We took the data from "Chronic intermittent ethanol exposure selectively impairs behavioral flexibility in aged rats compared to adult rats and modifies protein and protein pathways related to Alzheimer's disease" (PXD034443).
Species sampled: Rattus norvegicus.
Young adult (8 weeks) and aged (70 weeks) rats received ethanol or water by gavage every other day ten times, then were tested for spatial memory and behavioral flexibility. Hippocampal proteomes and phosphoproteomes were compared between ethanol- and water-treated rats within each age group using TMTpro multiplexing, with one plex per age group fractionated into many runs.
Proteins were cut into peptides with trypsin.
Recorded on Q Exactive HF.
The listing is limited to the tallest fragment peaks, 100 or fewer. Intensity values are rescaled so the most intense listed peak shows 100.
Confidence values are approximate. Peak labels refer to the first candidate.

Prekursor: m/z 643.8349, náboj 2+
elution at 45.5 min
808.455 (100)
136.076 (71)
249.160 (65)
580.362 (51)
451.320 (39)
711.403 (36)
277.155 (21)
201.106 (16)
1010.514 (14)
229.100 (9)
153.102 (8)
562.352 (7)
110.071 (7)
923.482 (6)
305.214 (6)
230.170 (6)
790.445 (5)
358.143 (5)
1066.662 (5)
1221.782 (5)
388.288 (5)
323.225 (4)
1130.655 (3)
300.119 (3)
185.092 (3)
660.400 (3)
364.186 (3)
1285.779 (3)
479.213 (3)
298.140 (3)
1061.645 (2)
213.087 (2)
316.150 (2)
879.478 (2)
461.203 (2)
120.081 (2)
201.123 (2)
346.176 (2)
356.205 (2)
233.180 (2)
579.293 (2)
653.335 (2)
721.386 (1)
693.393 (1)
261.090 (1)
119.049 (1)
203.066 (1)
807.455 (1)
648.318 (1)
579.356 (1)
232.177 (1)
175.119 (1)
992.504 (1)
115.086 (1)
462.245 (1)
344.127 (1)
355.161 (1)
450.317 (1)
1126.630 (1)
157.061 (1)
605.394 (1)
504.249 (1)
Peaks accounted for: y1+ 451.320 | y2+ 580.362 | y3+ 711.403 | y4+ 808.455 | y5+ 923.482 | y5++ 462.245 | y6+ 1010.514 | b2+ 277.155 | b3+ 364.186 | b4+ 479.213 | y2-H2O+ 562.352 | y3-H2O+ 693.393 | y4-H2O+ 790.445 | y6-H2O+ 992.504 | b3-H2O+ 346.176 | b4-H2O+ 461.203 | a2+ 249.160 | internal DP-CO 185.092 | internal PM-CO 201.106 | internal LS 201.123 | internal SD 203.066 | internal DP 213.087 | internal PM 229.100 | internal ME 261.090 | internal LSD-H2O 298.140 | internal SDP 300.119 | internal LSD 316.150 | internal DPM 344.127 | internal PME 358.143 | Imm-Y 136.076 | cleaved tag 305.214
Peptide call: YLSDPMEK(tmtpro)
Est. probability: 0.99
Modified residues: a TMTpro tag on K8 | Elemental formula: C51[13C]7H92N10[15N]2O18S | Calculated monoisotopic mass: 1285.6549 Da | Matched intensity: 86% | Backbone bonds with an ion: 6 of 7 | Protein's organism: Rattus norvegicus | Neutral mass: 1285.655 Da | Order taken from the database: Y1-L2